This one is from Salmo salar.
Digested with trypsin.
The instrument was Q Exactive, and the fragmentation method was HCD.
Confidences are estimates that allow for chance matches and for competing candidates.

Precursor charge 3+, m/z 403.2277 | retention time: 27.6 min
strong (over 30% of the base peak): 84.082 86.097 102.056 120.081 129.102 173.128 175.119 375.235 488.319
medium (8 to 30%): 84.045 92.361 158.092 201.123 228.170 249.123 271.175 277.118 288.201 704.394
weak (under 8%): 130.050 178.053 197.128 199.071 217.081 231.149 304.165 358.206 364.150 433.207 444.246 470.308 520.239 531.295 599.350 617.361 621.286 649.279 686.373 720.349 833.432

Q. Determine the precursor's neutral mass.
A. 1206.661 Da. Working: subtract the proton mass 1.00728 from the m/z, then multiply by 3.

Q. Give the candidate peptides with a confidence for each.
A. VKFESELSIR
P(correct): 0.98

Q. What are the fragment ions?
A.
86.097	imm(L/I)
375.235	b3
84.082	imm(K-NH3)
175.119	y1
120.081	imm(F)
173.128	int. LS-CO
488.319	y4
102.056	imm(E)
84.045	imm(E-H2O)
288.201	y2
201.123	int. LS
249.123	int. FE-CO
158.092	y1-NH3
277.118	int. FE
704.394	y6
271.175	y2-NH3
228.170	b2
217.081	int. ES
364.150	int. FES
470.308	y4-H2O
199.071	int. ES-H2O
617.361	y5
720.349	b6
833.432	b7
599.350	y5-H2O

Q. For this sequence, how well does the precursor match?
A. By calculation the m/z is 403.2276, which means an error of +0.4 ppm.

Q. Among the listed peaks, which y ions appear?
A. y1, y2, y4, y5 and y6.